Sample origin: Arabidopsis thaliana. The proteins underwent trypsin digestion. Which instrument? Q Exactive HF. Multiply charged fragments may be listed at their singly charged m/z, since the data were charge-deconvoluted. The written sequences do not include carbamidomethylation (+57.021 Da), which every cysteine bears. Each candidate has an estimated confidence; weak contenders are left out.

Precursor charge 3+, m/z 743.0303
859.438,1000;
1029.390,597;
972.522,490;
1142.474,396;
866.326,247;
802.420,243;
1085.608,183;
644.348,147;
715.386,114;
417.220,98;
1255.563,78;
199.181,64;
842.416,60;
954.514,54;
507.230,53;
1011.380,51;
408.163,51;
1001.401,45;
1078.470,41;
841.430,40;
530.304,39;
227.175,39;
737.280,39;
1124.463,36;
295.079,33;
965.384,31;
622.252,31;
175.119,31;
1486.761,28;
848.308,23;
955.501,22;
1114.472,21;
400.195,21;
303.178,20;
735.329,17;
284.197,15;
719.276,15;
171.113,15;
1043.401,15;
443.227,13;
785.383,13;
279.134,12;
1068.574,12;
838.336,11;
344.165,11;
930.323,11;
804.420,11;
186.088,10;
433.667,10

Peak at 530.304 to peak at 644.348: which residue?
The difference is 114.044, which corresponds to asparagine (N), residue mass 114.043.

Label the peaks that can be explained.
y8 859.438, b8 1029.390, y9 972.522, b9 1142.474, b7 866.326, y7 802.420, y10 1085.608, y5 644.348, y6 715.386, y3 417.220, b10 1255.563, internal II-CO 199.181, y8-NH3 842.416, y9-H2O 954.514, b4 507.230, b8-H2O 1011.380, b3 408.163, a8 1001.401, b9-CH4SO 1078.470, y8-H2O 841.430, y4 530.304, internal II 227.175, b6 737.280, b9-H2O 1124.463, b2 295.079, b5 622.252, y1 175.119, b7-H2O 848.308, y9-NH3 955.501, a9 1114.472, y3-NH3 400.195, y2 303.178, internal IIG 284.197, b6-H2O 719.276, internal IG 171.113, y7-NH3 785.383, y10-NH3 1068.574, a7 838.336, b3-CH4SO 344.165, internal AN 186.088

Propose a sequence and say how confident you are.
{"M[Oxidation]M[Oxidation]IVDDEYIIIGSANINQR": "99%"}

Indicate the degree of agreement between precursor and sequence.
The theoretical value, m/z 743.0293, yields a relative error of +1.4 ppm.

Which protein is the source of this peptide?
Phospholipase D alpha 1 (PLDALPHA1, Q38882), residues 664 to 682 (other genes whose proteins hold it: 9).